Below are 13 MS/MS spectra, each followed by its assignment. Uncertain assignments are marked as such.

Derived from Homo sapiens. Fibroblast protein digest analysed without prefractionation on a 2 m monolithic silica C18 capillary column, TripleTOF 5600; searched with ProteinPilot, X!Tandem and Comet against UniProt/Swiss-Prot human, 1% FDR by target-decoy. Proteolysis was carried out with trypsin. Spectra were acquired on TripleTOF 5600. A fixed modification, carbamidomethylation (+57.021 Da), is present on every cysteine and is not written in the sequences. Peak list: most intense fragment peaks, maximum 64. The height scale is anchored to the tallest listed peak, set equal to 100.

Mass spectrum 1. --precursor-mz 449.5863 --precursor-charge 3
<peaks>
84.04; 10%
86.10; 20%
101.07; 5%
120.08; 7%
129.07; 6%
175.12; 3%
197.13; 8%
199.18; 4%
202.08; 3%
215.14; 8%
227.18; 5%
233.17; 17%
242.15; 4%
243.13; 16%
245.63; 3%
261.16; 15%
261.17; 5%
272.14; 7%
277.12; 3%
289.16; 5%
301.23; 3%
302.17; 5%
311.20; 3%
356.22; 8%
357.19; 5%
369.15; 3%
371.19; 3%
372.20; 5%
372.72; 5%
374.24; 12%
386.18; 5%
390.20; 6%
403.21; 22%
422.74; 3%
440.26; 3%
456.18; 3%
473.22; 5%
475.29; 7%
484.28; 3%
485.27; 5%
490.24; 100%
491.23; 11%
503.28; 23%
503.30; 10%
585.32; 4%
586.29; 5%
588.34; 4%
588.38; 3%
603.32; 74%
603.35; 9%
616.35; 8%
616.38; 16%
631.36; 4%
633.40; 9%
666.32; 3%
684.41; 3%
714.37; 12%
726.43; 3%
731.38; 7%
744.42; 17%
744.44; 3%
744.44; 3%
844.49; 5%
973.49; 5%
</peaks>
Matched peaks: 175.12 [y1+ +R], 289.16 [y2+ +N], 403.21 [y3+ +N], 490.24 [y4+ +S], 603.32 [y5+ +I], 302.17 [y5++], 731.38 [y6+ +Q], 422.74 [y7++ +L], 973.49 [y8+ +E], 261.16 [b2+ +FL], 374.24 [b3+ +L], 503.28 [b4+ +E], 616.38 [b5+ +L], 744.44 [b6+ +Q], 272.14 [y2-NH3+], 386.18 [y3-NH3+], 585.32 [y5-H2O+], 586.29 [y5-NH3+], 714.37 [y6-NH3+], 357.19 [y6-H2O++], 485.27 [b4-H2O+], 726.43 [b6-H2O+], 233.17 [a2+], 475.29 [a4+], 588.38 [a5+], 242.15 [int. LQ], 356.22 [int. LLE], 371.19 [int. ELQ], 484.28 [int. LELQ], 84.04 [imm E-H2O], 86.10 [imm L/I], 101.07 [imm Q], 120.08 [imm F]
Sequence: FLLELQISNNR [99%]
PTMs: none
Chemical formula: C60H99N17O18
Theoretical neutral mass: 1345.7354 Da
Precursor mass error: +1.2 ppm
Backbone bonds with an ion: 9 of 10
Source protein: Ribonuclease inhibitor (RNH1, P13489)
Location: 342-352
Precursor neutral mass: 1345.737 Da

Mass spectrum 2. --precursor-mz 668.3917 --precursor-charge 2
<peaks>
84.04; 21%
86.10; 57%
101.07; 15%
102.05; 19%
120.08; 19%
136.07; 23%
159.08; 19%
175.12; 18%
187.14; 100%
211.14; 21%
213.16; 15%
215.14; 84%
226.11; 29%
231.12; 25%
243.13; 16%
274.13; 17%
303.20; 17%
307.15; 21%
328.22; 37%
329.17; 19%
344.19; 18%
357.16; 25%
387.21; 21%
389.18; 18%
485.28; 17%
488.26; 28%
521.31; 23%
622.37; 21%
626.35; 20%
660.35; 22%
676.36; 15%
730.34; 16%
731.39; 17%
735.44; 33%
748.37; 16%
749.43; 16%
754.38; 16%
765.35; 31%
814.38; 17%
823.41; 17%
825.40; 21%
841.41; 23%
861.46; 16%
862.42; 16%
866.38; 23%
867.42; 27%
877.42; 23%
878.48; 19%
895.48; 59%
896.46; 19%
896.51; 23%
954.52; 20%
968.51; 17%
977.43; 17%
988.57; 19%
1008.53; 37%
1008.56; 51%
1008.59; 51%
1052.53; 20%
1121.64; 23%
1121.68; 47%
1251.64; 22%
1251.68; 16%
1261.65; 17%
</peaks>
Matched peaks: 303.20 [y3+ +GVK], 521.31 [y5+ +FA], 735.44 [y7+ +LT], 895.48 [y8+ +C], 1008.56 [y9+ +L], 1121.64 [y10+ +I], 215.14 [b2+ +TL], 328.22 [b3+ +I], 187.14 [a2+], 86.10 [imm L/I], 120.08 [imm F]
Sequence: TLILCLTFAGVK [99%]
PTMs: only the fixed ones
Chemical formula: C62H106N14O16S
Theoretical neutral mass: 1334.7632 Da
Precursor mass error: +4.2 ppm
Backbone bonds with an ion: 6 of 11
Source protein: Small integral membrane protein 11 (SMIM11, P58511)
Location: 20-31
Precursor neutral mass: 1334.769 Da

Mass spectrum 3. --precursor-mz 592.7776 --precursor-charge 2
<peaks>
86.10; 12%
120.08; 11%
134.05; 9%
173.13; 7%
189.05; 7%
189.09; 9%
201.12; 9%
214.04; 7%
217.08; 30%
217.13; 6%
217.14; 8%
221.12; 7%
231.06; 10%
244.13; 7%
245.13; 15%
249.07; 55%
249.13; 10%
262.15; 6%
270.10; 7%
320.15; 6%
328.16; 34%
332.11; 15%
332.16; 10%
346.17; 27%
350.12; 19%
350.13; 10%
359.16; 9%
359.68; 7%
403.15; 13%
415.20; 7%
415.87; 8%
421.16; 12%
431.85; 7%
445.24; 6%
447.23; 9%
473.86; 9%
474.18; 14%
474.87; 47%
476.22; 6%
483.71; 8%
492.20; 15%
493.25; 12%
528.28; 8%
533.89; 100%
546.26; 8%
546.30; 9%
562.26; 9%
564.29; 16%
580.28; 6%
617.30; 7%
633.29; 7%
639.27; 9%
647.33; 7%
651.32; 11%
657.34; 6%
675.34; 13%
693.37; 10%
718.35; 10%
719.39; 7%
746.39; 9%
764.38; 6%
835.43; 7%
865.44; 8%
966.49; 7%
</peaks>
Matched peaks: 134.05 [y1+ +D], 249.07 [y2+ +D], 350.12 [y3+ +T], 421.16 [y4+ +A], 492.20 [y5+ +A], 639.27 [y6+ +F], 445.24 [b4+], 546.30 [b5+ +T], 693.37 [b6+ +F], 835.43 [b8+ +AA], 231.06 [y2-H2O+], 332.11 [y3-H2O+], 403.15 [y4-H2O+], 474.18 [y5-H2O+], 528.28 [b5-H2O+], 675.34 [b6-H2O+], 746.39 [b7-H2O+], 173.13 [a2+], 244.13 [int. AAT], 328.16 [int. PFT-H2O], 332.16 [int. SPF], 346.17 [int. PFT], 359.16 [int. AATD], 493.25 [int. PFTF], 86.10 [imm L/I], 120.08 [imm F]
Sequence: LSPFTFAATDD [99%]
PTMs: none
Chemical formula: C54H77N11O19
Theoretical neutral mass: 1183.5397 Da
Precursor mass error: +0.8 ppm
Backbone bonds with an ion: 7 of 10
Source protein: V-type proton ATPase 116 kDa subunit a 3 (TCIRG1, Q13488)
Location: 820-830
Precursor neutral mass: 1183.541 Da

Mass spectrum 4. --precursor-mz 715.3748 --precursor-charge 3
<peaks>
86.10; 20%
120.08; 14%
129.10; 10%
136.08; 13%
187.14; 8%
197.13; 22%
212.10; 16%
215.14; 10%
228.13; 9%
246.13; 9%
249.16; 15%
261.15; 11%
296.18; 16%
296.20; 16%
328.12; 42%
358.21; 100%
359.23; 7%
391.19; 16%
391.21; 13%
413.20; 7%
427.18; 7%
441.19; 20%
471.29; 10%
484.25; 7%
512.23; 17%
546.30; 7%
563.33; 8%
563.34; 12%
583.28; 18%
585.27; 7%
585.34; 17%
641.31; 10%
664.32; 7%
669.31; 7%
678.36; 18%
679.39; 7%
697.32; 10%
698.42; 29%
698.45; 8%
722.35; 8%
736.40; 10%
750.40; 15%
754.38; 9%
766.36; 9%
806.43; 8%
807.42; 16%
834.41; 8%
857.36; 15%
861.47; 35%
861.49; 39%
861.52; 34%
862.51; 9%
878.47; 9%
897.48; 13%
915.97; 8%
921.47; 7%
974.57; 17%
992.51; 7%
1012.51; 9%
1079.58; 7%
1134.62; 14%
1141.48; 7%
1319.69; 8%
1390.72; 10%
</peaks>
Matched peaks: 261.15 [y2+ +NK], 358.21 [y3+ +P], 471.29 [y4+ +I], 585.34 [y5+ +N], 698.42 [y6+ +L], 861.49 [y7+ +Y], 974.57 [y8+ +I], 1134.62 [y9+ +C], 1319.69 [y11+ +AN], 1390.72 [y12+ +A], 915.97 [y16++], 215.14 [b2+ +LT], 641.31 [b6+], 129.10 [y1-H2O+], 197.13 [b2-H2O+], 296.20 [b3-H2O+], 736.40 [b7-H2O+], 807.42 [b8-H2O+], 878.47 [b9-H2O+], 992.51 [b10-H2O+], 187.14 [a2+], 212.10 [int. PN], 328.12 [int. PDD], 512.23 [int. PDDIA], 583.28 [int. PDDIAA], 86.10 [imm L/I], 136.08 [imm Y]
Sequence: LTVPDDIAANCIYLNIPNK [99%]
PTMs: only the fixed ones
Chemical formula: C95H154N24O30S
Theoretical neutral mass: 2143.0983 Da
Precursor mass error: +2.0 ppm
Backbone bonds with an ion: 13 of 18
Source protein: N(G),N(G)-dimethylarginine dimethylaminohydrolase 1 (DDAH1, O94760)
Location: 212-230
Precursor neutral mass: 2143.103 Da

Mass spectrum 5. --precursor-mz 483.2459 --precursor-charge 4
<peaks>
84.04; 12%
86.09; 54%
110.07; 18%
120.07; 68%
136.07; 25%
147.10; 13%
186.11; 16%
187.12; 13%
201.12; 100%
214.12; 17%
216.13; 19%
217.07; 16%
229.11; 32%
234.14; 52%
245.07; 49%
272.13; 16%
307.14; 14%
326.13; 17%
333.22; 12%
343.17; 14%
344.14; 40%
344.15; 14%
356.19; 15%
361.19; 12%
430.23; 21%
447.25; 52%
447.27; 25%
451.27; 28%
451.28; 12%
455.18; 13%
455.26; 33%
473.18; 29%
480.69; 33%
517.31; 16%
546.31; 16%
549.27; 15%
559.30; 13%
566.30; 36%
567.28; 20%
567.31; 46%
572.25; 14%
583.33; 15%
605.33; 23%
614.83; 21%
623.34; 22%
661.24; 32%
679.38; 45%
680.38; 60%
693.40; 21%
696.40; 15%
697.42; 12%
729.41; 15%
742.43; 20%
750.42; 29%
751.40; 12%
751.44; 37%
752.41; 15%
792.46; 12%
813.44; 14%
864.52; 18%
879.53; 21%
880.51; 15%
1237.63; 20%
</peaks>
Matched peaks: 693.40 [y6+], 792.46 [y7+ +V], 559.30 [y10++ +THS], 623.34 [y11++ +Q], 729.41 [y13++ +VL], 344.15 [b3+ +DLD], 473.18 [b4+ +E], 572.25 [b5+ +V], 1237.63 [b11+], 430.23 [y4-NH3+], 614.83 [y11-NH3++], 326.13 [b3-H2O+], 455.18 [b4-H2O+]
Sequence: DLDEVLQTHSVFVNVSK [90%]
PTMs: none
Chemical formula: C85H136N22O29
Theoretical neutral mass: 1928.9844 Da
Precursor mass error: -15.4 ppm
Backbone bonds with an ion: 7 of 16
Source protein: Ribosome maturation protein SBDS (SBDS, Q9Y3A5)
Location: 46-62
Precursor neutral mass: 1928.954 Da

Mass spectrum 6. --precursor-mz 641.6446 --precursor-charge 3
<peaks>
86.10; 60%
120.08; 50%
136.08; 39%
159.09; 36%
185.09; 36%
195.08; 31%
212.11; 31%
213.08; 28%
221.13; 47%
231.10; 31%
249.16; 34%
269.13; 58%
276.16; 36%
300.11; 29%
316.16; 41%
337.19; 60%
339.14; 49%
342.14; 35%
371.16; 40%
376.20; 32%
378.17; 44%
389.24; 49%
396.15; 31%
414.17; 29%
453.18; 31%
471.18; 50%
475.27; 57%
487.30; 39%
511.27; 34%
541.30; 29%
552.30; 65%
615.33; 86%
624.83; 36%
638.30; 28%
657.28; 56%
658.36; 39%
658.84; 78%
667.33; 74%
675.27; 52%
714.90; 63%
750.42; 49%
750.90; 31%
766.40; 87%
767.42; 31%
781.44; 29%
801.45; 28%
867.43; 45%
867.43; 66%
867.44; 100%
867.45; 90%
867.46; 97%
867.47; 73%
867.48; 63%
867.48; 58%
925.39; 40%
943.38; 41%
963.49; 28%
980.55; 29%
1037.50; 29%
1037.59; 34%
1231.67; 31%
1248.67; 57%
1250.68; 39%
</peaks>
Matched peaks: 276.16 [y2+ +EK], 389.24 [y3+ +L], 552.30 [y4+ +Y], 667.33 [y5+ +D], 766.40 [y6+ +V], 867.44 [y7+ +T], 980.55 [y8+ +L], 1248.67 [y11+ +PNG], 624.83 [y11++], 231.10 [b2+ +ET], 675.27 [b7+], 943.38 [b10+ +PNG], 963.49 [y8-NH3+], 414.17 [b5-H2O+], 471.18 [b6-H2O+], 925.39 [b10-H2O+], 86.10 [imm L/I], 136.08 [imm Y]
Sequence: ETGSGGWPNGLTVDYLEK [99%]
PTMs: none
Chemical formula: C85H127N21O30
Theoretical neutral mass: 1921.9058 Da
Precursor mass error: +3.2 ppm
Backbone bonds with an ion: 9 of 17
Source protein: Prolow-density lipoprotein receptor-related protein 1 (LRP1, Q07954)
Location: 1429-1446
Precursor neutral mass: 1921.912 Da

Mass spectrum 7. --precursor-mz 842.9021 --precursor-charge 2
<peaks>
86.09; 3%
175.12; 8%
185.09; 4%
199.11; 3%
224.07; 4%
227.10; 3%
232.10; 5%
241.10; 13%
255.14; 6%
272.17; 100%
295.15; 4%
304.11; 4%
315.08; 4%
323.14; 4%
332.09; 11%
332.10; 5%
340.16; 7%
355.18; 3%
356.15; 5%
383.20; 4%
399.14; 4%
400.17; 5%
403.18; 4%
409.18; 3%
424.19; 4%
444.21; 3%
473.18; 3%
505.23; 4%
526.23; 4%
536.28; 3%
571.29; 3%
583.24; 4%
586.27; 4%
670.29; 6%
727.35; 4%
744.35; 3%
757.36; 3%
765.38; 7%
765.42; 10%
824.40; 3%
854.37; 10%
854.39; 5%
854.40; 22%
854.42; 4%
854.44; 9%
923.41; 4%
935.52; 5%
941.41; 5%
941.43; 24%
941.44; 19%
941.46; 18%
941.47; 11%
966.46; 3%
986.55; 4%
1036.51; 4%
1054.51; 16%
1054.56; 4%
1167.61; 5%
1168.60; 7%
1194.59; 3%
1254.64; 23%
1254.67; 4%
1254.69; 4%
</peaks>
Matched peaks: 175.12 [y1+ +R], 272.17 [y2+ +P], 444.21 [y4+ +GD], 757.36 [y7+ +SPE], 854.40 [y8+ +P], 941.43 [y9+ +S], 1054.51 [y10+ +L], 1167.61 [y11+ +L], 1254.64 [y12+ +S], 332.10 [b3+ +GNC], 255.14 [y2-NH3+], 923.41 [y9-H2O+], 1036.51 [y10-H2O+], 315.08 [b3-NH3+], 727.35 [b7-NH3+], 304.11 [a3+], 185.09 [int. SP], 199.11 [int. PE-CO], 227.10 [int. PE], 583.24 [int. PSPEGD]
Sequence: GNCVSLLSPSPEGDPR [99%]
PTMs: only the fixed ones
Chemical formula: C69H113N21O26S
Theoretical neutral mass: 1683.7886 Da
Precursor mass error: +0.6 ppm
Backbone bonds with an ion: 10 of 15
Source protein: Endoglin (ENG, P17813)
Location: 514-529
Precursor neutral mass: 1683.790 Da

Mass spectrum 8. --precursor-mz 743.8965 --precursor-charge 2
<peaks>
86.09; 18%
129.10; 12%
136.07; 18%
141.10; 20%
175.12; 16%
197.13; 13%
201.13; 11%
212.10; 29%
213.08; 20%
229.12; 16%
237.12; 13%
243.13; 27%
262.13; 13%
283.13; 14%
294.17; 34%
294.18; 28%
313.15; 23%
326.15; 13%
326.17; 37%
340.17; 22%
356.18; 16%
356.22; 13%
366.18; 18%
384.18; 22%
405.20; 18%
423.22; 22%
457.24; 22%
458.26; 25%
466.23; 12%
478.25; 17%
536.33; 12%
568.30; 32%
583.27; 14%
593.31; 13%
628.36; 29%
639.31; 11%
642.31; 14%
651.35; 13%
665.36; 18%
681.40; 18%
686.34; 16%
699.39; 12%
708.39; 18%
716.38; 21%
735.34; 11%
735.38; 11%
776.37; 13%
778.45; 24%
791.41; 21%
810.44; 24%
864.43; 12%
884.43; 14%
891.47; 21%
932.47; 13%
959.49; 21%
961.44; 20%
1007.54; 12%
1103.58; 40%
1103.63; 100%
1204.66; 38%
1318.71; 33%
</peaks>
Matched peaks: 294.18 [y2+ +FK], 423.22 [y3+ +E], 665.36 [y5+ +EI], 778.45 [y6+ +L], 1204.66 [y10+], 1318.71 [y11+ +N], 708.39 [y12++ +P], 651.35 [y11-NH3++], 699.39 [y12-H2O++], 366.18 [b4-H2O+], 735.38 [p-NH3++]
Sequence: APNTPDILEIEFK [99%]
PTMs: none
Chemical formula: C68H107N15O22
Theoretical neutral mass: 1485.7715 Da
Precursor mass error: +4.7 ppm
Backbone bonds with an ion: 7 of 12
Source protein: Argininosuccinate synthase (ASS1, P00966)
Location: 216-228
Precursor neutral mass: 1485.778 Da

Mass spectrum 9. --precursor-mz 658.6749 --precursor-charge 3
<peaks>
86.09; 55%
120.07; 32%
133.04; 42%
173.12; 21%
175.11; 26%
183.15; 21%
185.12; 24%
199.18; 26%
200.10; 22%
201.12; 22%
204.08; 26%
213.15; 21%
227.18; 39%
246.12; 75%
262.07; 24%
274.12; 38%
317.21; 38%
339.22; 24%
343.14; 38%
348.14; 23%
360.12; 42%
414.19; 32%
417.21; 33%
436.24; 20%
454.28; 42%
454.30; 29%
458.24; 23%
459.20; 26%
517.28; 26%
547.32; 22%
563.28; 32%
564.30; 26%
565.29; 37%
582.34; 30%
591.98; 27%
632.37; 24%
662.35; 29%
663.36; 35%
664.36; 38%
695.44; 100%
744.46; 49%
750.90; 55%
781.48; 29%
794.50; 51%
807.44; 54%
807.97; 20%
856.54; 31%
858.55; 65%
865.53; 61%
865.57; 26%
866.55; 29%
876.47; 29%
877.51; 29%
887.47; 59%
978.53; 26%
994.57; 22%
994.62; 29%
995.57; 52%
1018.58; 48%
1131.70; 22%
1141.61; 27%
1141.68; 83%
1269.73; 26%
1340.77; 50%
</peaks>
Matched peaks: 454.28 [y4+], 582.34 [y5+ +Q], 865.53 [y8+ +AVL], 994.57 [y9+ +E], 807.44 [y14++], 343.14 [b3-H2O+]
Sequence: VTCLCAQFEAVLQHGLK [90%]
PTMs: only the fixed ones
Chemical formula: C86H140N24O25S2
Theoretical neutral mass: 1972.9863 Da
Precursor mass error: +8.4 ppm
Backbone bonds with an ion: 5 of 16
Source protein: Sorting nexin-29 (SNX29, Q8TEQ0)
Location: 42-58
Precursor neutral mass: 1973.003 Da

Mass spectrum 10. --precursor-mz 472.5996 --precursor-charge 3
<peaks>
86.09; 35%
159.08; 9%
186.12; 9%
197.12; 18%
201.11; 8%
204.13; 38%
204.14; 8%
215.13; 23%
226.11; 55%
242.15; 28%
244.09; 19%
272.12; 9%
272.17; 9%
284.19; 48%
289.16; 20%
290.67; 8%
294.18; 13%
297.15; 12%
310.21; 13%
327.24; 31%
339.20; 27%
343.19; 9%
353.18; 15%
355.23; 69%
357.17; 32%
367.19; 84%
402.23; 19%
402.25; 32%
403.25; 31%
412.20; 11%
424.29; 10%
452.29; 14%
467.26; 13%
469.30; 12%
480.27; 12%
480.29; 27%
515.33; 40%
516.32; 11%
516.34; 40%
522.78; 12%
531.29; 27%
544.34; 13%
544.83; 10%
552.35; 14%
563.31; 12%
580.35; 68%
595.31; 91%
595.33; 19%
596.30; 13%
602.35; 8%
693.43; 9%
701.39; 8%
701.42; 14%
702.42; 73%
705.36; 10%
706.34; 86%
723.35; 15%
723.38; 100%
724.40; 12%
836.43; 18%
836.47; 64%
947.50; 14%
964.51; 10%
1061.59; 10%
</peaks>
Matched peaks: 204.14 [y2+ +GK], 367.19 [y3+ +Y], 480.29 [y4+ +L], 595.31 [y5+ +D], 723.38 [y6+ +Q], 964.51 [y8+ +QI], 531.29 [y9++ +P], 284.19 [b3+ +LGL], 355.23 [b4+ +A], 452.29 [b5+ +P], 580.35 [b6+ +Q], 693.43 [b7+ +I], 289.16 [y5-H2O++], 705.36 [y6-H2O+], 706.34 [y6-NH3+], 353.18 [y6-H2O++], 947.50 [y8-NH3+], 522.78 [y9-NH3++], 563.31 [b6-NH3+], 552.35 [a6+], 467.26 [int. PQIQ]
Sequence: LGLAPQIQDLYGK [99%]
PTMs: none
Chemical formula: C65H106N16O19
Theoretical neutral mass: 1414.7820 Da
Precursor mass error: -3.6 ppm
Backbone bonds with an ion: 9 of 12
Source protein: Ras GTPase-activating-like protein IQGAP1 (IQGAP1, P46940)
Location: 162-174
Precursor neutral mass: 1414.777 Da

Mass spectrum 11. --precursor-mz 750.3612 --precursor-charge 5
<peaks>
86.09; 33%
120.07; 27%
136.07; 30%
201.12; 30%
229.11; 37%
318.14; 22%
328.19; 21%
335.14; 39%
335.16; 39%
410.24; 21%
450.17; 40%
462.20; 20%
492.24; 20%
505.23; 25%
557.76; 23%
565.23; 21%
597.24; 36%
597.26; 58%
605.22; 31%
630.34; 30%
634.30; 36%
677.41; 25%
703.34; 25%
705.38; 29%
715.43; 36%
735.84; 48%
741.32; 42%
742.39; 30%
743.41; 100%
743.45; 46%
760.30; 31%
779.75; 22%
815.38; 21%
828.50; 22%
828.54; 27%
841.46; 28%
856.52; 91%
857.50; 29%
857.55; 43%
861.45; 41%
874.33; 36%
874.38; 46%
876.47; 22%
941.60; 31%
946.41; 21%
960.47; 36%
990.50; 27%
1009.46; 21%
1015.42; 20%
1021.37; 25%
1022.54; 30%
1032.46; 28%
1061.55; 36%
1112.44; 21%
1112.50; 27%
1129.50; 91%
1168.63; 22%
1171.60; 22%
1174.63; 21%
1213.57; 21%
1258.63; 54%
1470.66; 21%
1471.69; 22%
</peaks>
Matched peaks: 634.30 [y5+], 960.47 [y8+ +PTQ], 557.76 [y10++ +PG], 1470.66 [y14+], 735.84 [y14++], 229.11 [b2+ +LD], 1021.37 [b10+]
Sequence: LDCGASCAADPGAALPAVLLGAPEPDSGPGPTQGSWER [60%]
Precursor neutral mass: 3746.770 Da

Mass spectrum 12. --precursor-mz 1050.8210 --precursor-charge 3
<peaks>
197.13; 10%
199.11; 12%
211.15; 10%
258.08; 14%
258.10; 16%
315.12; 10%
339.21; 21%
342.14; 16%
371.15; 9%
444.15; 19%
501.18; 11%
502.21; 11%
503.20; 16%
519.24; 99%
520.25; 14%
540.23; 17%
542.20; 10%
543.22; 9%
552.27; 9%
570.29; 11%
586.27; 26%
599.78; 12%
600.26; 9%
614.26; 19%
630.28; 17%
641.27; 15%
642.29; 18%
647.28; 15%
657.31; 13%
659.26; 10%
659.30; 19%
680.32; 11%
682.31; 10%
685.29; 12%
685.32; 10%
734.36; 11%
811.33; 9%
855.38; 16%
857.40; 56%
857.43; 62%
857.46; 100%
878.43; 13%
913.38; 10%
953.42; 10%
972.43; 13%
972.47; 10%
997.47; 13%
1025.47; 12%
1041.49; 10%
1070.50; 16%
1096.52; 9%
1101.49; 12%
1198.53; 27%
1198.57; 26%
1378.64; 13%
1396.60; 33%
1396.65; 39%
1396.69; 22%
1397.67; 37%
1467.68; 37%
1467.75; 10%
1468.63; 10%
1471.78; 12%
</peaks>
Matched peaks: 519.24 [y4+], 647.28 [y5+ +Q], 857.43 [y7+ +PL], 972.47 [y8+ +D], 1101.49 [y9+ +E], 1198.57 [y10+ +P], 599.78 [y10++], 1396.65 [y12+ +PT], 1467.68 [y13+ +A], 734.36 [y13++], 1070.50 [b11+], 502.21 [y4-NH3+], 630.28 [y5-NH3+], 1378.64 [y12-H2O+], 542.20 [b6-H2O+], 641.27 [b7-H2O+], 444.15 [int. PCGE], 501.18 [int. PCGEG], 540.23 [int. PTPED], 614.26 [int. PCGEGI]
Sequence: GCGLGDVPVSQPCGEGIAPTPEDPLQPSCR [90%]
PTMs: only the fixed ones
Chemical formula: C130H208N38O47S3
Theoretical neutral mass: 3149.4216 Da
Precursor mass error: +6.2 ppm
Backbone bonds with an ion: 9 of 29
Source protein: Protein AHNAK2 (AHNAK2, Q8IVF2)
Location: 5135-5164
Precursor neutral mass: 3149.441 Da

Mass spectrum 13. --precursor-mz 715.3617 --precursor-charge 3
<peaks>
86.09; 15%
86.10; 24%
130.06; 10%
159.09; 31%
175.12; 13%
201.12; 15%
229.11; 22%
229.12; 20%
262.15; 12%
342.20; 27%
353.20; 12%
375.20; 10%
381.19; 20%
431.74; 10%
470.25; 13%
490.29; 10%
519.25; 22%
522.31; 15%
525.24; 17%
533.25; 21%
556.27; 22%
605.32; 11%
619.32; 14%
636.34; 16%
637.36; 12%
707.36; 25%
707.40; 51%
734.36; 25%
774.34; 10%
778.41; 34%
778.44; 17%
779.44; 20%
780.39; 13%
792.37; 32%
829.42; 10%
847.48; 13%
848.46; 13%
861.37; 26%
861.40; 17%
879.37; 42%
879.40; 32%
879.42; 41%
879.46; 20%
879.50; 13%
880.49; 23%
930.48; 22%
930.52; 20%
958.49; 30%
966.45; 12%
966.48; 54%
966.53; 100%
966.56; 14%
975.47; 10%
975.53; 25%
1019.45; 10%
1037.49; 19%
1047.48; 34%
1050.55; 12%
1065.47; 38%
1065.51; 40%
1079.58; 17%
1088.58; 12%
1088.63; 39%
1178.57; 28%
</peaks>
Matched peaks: 262.15 [y2+ +SR], 522.31 [y4+ +FL], 636.34 [y5+ +N], 778.41 [y7+ +AA], 879.46 [y8+ +T], 966.48 [y9+ +S], 1079.58 [y10+ +L], 381.19 [b4+], 792.37 [b9+], 879.40 [b10+ +S], 1065.47 [b11+ +W], 533.25 [b11++], 1178.57 [b12+ +L], 619.32 [y5-NH3+], 774.34 [b9-H2O+], 861.40 [b10-H2O+], 1047.48 [b11-H2O+], 375.20 [int. NFL], 86.10 [imm L/I], 159.09 [imm W]
Sequence: VGSHPEGGASWLSTAANFLSR [99%]
PTMs: none
Chemical formula: C94H142N28O30
Theoretical neutral mass: 2143.0447 Da
Precursor mass error: +8.7 ppm
Backbone bonds with an ion: 10 of 20
Source protein: Armadillo repeat-containing protein 1 (ARMC1, Q9NVT9)
Location: 258-278
Precursor neutral mass: 2143.063 Da